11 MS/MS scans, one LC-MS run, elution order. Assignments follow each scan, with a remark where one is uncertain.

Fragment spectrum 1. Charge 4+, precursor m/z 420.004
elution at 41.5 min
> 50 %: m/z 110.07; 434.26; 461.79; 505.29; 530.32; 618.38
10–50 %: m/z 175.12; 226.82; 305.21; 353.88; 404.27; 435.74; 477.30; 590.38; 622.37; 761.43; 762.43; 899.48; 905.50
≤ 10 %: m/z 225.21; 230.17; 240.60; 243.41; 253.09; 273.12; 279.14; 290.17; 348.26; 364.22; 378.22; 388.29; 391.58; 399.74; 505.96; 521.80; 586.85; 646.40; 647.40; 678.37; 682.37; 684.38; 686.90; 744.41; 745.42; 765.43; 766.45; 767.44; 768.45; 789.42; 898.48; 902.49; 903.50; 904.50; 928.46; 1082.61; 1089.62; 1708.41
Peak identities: b2 505.29, b1 434.26, y5^2 461.79, immonium H 110.07, y6^2 530.32, b3 618.38, y6^3 353.88, y4^2 404.27, y1 175.12, a3 590.38, b5^2 435.74, y8^2 622.37, a2 477.30, intact tag 305.21, y7^2 586.85, internal HD 253.09, b4^2 378.22, y6-NH3^2 521.80, y7^3 391.58
Rank 1: [TMTpro]-EALHDSLK[TMTpro]R 99%
Modified residues: a TMTpro tag on the N-terminus and a TMTpro tag on K8
Matched intensity: 72%
Neutral mass: 1675.987 Da

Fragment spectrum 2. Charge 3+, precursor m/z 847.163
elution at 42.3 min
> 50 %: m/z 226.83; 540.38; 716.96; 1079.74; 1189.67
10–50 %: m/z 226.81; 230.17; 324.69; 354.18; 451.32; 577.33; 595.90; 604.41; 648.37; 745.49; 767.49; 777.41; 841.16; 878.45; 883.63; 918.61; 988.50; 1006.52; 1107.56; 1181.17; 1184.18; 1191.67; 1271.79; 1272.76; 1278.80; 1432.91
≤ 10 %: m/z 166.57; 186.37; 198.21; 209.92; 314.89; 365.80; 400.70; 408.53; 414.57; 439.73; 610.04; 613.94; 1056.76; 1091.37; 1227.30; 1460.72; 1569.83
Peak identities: y4 1079.74, y7^2 716.96, y4^2 540.38, b5 777.41, b8 1107.56, y7 1432.91, b7 1006.52, b6 878.45, y2 883.63, b4 648.37, y8^2 767.49, precursor-H2O^3 841.16, y5^2 604.41, y1 451.32, b7-H2O 988.50, b3 577.33, y5-NH3^2 595.90, internal PQQ 354.18, b11 1460.72
Rank 1: [TMTpro]-SANAETQTPQQPVK[TMTpro]K[TMTpro] 99%
Modified residues: a TMTpro tag on the N-terminus, a TMTpro tag on K14 and a TMTpro tag on K15
Matched intensity: 56%
Neutral mass: 2538.467 Da

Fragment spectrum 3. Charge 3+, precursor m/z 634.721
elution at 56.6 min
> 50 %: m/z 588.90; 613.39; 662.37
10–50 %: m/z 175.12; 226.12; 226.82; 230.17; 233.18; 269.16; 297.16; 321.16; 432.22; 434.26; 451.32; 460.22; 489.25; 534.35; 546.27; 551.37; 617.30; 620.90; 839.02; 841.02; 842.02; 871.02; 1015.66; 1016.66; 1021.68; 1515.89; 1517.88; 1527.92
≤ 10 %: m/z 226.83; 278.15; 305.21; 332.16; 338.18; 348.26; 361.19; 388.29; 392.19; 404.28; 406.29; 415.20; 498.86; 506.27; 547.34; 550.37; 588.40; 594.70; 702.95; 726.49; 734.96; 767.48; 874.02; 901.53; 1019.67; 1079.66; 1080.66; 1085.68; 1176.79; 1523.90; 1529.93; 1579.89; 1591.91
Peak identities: precursor-CH4SO^3 613.39, b3 662.37, y5-CH4SO^2 588.90, y5^2 620.90, y1 451.32, b1 434.26, intact tag 305.21, b2 547.34, y5-CH4SO 1176.79, y3^2 498.86, y7-CH4SO^2 702.95, y7^2 734.96
Rank 1: [TMTpro]-ELDPM[Oxidation]IK[TMTpro]K[TMTpro] 50%; [TMTpro]-ELDPM[Oxidation]LK[TMTpro]K[TMTpro] 50%
The sequence fits with Ile and with Leu.
Neutral mass: 1901.141 Da

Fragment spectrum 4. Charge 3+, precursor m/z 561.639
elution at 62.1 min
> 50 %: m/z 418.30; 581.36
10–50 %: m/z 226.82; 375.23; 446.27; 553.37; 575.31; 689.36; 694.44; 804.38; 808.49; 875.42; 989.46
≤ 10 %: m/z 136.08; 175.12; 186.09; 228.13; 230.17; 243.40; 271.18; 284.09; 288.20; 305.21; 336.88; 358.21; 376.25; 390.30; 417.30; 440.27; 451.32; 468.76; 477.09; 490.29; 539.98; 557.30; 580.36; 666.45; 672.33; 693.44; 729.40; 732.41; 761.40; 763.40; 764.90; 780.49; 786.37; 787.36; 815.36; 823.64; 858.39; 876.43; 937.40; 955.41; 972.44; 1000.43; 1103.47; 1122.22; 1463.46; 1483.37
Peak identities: b2 581.36, b1 418.30, y6 689.36, y7 804.38, y4 446.27, b3 694.44, y9 989.46, y8 875.42, y5 575.31, y3 375.23, a2 553.37, b4 808.49, immonium Y 136.08, a1 390.30, y1 175.12, y9-NH3 972.44, intact tag 305.21, y6-NH3 672.33, y5-H2O 557.30, internal NA 186.09, y7-NH3 787.36, y3-NH3 358.21, a3 666.45, y2 288.20, y8-NH3 858.39, y2-NH3 271.18, y7-H2O 786.37, internal IN 228.13
Rank 1: [TMTpro]-LYINADNEASIR 99%
Modified residues: a TMTpro tag on the N-terminus
Matched intensity: 77%
Neutral mass: 1681.895 Da

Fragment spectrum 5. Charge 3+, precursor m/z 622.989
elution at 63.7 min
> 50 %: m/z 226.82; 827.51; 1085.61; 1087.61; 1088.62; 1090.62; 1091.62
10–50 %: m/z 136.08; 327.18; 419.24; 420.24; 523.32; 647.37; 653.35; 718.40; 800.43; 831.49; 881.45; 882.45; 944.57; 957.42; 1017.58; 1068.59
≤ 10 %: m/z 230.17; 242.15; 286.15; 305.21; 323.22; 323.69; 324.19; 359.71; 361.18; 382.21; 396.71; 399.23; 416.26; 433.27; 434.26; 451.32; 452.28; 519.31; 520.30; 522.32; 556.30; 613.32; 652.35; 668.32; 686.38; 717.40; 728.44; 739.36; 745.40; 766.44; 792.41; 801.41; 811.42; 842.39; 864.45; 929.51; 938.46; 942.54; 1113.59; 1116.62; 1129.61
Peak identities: immonium Y 136.08, y5 653.35, y5^2 327.18, y3 419.24, b4 739.36, b3 668.32, y7 929.51, y6 766.44, b1 434.26, intact tag 305.21, y4 556.30, b6 938.46
Rank 1: [TMTpro]-EM[Oxidation]SAQAYLPHMLR 90%
Modified residues: a TMTpro tag on the N-terminus and oxidation on M2
Matched intensity: 12%
Neutral mass: 1865.945 Da
Likely co-fragmented peptide: [TMTpro]-DVQALLQR (2+), giving y3 416.26, b2 519.31, b3 647.37, b4 718.40, y6 728.44, y7 827.51, b5 831.49, b6 944.57

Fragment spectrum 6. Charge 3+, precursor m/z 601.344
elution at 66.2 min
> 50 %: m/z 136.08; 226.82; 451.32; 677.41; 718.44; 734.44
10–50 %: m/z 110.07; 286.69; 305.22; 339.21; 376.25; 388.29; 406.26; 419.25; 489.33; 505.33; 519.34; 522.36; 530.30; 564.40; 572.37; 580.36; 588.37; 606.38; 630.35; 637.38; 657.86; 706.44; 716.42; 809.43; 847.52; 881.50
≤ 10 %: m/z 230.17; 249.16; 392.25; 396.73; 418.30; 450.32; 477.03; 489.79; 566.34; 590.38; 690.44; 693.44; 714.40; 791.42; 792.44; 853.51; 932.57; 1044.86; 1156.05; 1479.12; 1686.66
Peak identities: y1 451.32, y3 677.41, b4 734.44, immonium Y 136.08, y3^2 339.21, b2 519.34, y2 580.36, b1 406.26, b3 606.38, b3-H2O 588.37, intact tag 305.22, b5 847.52, b4-H2O 716.42, a4 706.44, y4 792.44, y4^2 396.73
Rank 1: [TMTpro]-TISQLYDPEK[TMTpro] 99%
Modified residues: a TMTpro tag on the N-terminus and a TMTpro tag on K10
Matched intensity: 47%
Neutral mass: 1801.010 Da

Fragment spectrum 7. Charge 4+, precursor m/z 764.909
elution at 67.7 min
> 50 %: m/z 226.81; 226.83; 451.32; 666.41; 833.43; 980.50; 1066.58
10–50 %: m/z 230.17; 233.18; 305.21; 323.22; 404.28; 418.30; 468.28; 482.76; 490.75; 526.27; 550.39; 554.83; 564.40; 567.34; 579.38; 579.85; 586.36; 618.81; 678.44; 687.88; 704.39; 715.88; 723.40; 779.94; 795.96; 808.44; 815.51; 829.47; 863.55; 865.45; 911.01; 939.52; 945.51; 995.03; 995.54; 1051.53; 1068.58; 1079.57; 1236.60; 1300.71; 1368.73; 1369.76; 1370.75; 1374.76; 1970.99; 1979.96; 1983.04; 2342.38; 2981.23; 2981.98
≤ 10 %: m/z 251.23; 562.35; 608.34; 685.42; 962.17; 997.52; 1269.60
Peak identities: b6 833.43, b7 980.50, y1 451.32, y14^2 939.52, y9 1374.76, y2 579.38, y3 678.44, y11^2 779.94, y10^2 723.40, y5-NH3^2 468.28, y9^2 687.88, b8 1051.53, intact tag 305.21, b1 418.30, y15-NH3^2 M+1 995.54, y12^2 829.47, y13^2 911.01, y4 815.51, b10 1236.60, y15-NH3^2 995.03, y7^2 554.83, y2-NH3 562.35
Rank 1: [TMTpro]-LGADGDFAQGYVIAHEVGHHVQK[TMTpro] 99%
Modified residues: a TMTpro tag on the N-terminus and a TMTpro tag on K23
Matched intensity: 37%
Neutral mass: 3055.607 Da

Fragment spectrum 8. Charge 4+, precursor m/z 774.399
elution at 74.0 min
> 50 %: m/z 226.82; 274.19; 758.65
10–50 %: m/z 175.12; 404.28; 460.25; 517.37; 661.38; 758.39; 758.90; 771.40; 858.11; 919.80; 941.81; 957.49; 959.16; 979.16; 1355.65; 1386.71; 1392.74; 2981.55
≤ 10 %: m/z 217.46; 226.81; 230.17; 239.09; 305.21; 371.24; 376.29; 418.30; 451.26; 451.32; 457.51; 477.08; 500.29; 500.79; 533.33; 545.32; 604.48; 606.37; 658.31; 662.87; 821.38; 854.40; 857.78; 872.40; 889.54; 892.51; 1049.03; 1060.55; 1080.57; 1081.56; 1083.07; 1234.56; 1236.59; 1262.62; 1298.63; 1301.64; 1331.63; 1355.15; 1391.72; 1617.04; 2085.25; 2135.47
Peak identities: y2 274.19, precursor-CH4SO^4 M+1 758.65, precursor-CH4SO^4 M+2 758.90, precursor-CH4SO^4 758.39, y4 460.25, b2 517.37, y1 175.12, b1 404.28, y8-CH4SO 872.40, intact tag 305.21, a1 376.29, b8^2 662.87, b5 892.51, y7 821.38, y6-CH4SO 658.31
Rank 1: [TMTpro]-VLPYDRFETDK[TMTpro]WDVM[Oxidation]DADVR 90%
Modified residues: a TMTpro tag on the N-terminus, a TMTpro tag on K11 and oxidation on M15
Matched intensity: 40%
Neutral mass: 3093.567 Da

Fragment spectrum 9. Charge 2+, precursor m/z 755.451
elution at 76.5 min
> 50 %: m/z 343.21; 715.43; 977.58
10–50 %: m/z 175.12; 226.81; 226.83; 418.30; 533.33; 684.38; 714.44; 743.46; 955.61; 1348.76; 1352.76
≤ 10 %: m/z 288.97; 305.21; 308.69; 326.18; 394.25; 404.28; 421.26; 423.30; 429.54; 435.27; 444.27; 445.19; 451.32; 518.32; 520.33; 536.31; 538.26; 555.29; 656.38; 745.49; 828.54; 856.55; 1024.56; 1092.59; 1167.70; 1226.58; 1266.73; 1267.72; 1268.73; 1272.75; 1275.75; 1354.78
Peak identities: y3 343.21, y9 977.58, b2 533.33, b1 418.30, y1 175.12, b4 743.46, b6 955.61, y3-NH3 326.18, intact tag 305.21, b5 856.55, y5 555.29, y10 1092.59, y5-NH3 538.26, internal PILV 423.30
Rank 1: [TMTpro]-IDPILVPDPAR 99%
Modified residues: a TMTpro tag on the N-terminus
Matched intensity: 48%
Neutral mass: 1508.887 Da

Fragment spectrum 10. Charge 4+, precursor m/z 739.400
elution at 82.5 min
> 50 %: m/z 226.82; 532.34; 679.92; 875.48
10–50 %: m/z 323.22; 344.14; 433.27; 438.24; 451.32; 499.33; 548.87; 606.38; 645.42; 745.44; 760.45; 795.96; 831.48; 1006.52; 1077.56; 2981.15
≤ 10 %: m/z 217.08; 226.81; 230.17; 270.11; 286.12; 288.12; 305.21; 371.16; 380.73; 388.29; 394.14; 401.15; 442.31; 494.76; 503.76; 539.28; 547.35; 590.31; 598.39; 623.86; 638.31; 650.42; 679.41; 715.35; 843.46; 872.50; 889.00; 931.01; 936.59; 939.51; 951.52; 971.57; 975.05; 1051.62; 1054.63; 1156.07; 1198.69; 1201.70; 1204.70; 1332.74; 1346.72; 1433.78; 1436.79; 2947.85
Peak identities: b5 875.48, b2 532.34, y6^2 679.92, y1 451.32, b1 433.27, y4^2 548.87, y5^2 606.38, y7^2 745.44, b3 645.42, b7 1077.56, y3^2 499.33, b6 1006.52, y8^2 795.96, y9^2 831.48, b4 760.45, internal IDD 344.14, y11^2 939.51, y10^2 889.00, internal ATD 288.12, internal ATD-H2O 270.11, intact tag 305.21, internal TD 217.08, y2^2 442.31, internal MFD 394.14
Rank 1: [TMTpro]-QVIDDMATDATMFDVNK[TMTpro]K[TMTpro] 99%
Modified residues: a TMTpro tag on the N-terminus, a TMTpro tag on K17 and a TMTpro tag on K18
Matched intensity: 65%
Neutral mass: 2953.571 Da

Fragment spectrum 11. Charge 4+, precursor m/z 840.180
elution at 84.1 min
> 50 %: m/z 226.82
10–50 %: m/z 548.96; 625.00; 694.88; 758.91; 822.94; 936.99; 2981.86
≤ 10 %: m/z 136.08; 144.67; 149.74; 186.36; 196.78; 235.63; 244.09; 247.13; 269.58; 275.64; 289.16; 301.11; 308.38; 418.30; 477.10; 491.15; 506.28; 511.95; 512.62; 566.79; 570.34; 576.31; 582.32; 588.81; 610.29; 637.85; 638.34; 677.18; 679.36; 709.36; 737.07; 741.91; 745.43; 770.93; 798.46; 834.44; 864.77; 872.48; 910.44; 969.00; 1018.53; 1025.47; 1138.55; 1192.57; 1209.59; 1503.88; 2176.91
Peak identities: b10^2 758.91, b11^2 822.94, b13^2 936.99, b11^3 548.96, b13^3 625.00, b9^2 694.88, b10^3 506.28, y11 1209.59, y9 1025.47, b12^2 872.48, b14^2 1018.53, y5 610.29, immonium Y 136.08, y8 910.44, b7^2 588.81, b8^2 638.34, y6 709.36, b14^3 679.36, y10 1138.55, y11-NH3 1192.57, y2 289.16
Rank 1: [TMTpro]-YRDAQHTVLQQVEYLALDNSVTGYNR 99%
Modified residues: a TMTpro tag on the N-terminus
Matched intensity: 43%
Neutral mass: 3356.691 Da

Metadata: enzyme=trypsin. Instrument for these spectra: Orbitrap Fusion Lumos.